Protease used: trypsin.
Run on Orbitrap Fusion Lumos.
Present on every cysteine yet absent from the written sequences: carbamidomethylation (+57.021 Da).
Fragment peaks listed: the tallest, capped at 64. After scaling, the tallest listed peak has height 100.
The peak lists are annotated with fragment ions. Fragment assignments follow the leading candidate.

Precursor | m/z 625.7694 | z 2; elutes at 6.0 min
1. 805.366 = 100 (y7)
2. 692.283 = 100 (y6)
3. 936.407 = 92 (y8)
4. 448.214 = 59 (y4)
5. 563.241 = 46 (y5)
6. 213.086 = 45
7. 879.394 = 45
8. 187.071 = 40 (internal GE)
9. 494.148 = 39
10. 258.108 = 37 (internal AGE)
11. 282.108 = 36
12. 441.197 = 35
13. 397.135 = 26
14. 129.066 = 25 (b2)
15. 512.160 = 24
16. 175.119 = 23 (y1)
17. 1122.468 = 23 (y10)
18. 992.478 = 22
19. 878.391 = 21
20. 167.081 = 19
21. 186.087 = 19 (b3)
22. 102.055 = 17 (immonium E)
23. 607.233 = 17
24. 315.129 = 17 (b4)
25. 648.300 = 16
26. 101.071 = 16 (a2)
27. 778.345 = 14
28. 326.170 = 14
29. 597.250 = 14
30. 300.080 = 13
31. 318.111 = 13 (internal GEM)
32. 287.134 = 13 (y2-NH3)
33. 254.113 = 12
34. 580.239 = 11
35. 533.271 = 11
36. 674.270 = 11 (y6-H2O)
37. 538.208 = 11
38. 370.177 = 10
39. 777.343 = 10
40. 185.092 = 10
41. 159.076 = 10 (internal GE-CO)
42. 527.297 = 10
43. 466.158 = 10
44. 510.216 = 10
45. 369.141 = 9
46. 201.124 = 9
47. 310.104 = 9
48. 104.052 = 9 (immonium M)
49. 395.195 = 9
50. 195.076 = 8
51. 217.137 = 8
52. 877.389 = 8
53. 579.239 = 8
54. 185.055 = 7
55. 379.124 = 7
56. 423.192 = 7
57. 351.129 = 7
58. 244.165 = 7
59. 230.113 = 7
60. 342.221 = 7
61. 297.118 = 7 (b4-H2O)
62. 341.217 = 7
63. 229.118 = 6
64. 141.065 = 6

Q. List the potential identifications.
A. GAGEMLEDGSER - 99%

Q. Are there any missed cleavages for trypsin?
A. It has none.

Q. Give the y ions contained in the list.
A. y1, y4, y5, y6, y7, y8 and y10.